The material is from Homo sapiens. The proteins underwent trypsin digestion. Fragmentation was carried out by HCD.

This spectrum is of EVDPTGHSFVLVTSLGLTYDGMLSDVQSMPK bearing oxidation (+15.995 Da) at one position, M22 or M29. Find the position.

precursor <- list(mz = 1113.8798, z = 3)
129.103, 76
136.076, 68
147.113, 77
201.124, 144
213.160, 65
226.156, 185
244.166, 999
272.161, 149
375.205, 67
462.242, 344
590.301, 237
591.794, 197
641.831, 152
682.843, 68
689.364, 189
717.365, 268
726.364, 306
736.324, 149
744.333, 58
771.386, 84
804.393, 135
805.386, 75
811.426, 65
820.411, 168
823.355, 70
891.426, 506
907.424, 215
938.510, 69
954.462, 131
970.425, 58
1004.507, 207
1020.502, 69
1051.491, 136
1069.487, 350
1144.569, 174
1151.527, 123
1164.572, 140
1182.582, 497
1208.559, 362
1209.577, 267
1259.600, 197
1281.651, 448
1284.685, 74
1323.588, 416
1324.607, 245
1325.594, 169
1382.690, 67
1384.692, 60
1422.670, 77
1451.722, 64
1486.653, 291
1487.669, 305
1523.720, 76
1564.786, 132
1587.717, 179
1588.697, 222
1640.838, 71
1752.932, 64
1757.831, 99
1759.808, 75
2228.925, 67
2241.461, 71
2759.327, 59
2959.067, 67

The modification is on M22: EVDPTGHSFVLVTSLGLTYDGM(+15.99)LSDVQSMPK. Judged by y4 at 462.242, y5 at 590.301 and y8 at 891.426, the fit is to M22 and not to M29.

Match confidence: 99%
Labelled peaks: 244.17 (y2); 891.43 (y8); 1182.58 (b11); 1281.65 (b12); 1323.59 (y12); 1208.56 (y11); 1069.49 (b10); 462.24 (y4); 726.36 (b14-H2O 2+); 1487.67 (y13 isotope); 1486.65 (y13); 590.30 (y5); 1004.51 (y9); 591.79 (b11 2+); 1259.60 (b24-H2O 2+); 689.36 (y6); 226.16 (y2-H2O); 1587.72 (y14); 1144.57 (y11-CH4SO); 820.41 (b16 2+); 736.32 (b7); 272.16 (GLT internal); 201.12 (a2); 1164.57 (b11-H2O); 1051.49 (b10-H2O); 804.39 (y7); 1564.79 (b15-H2O); 1151.53 (y10); 1757.83 (y16); 147.11 (y1); 129.10 (y1-H2O); 823.36 (b8); 136.08 (imm(Y)); 682.84 (b13-H2O 2+); 375.21 (y3); 1382.69 (b13); 811.43 (b16-H2O 2+); 213.16 (VL internal); 1752.93 (b17); 1451.72 (b14-H2O); 970.43 (b9)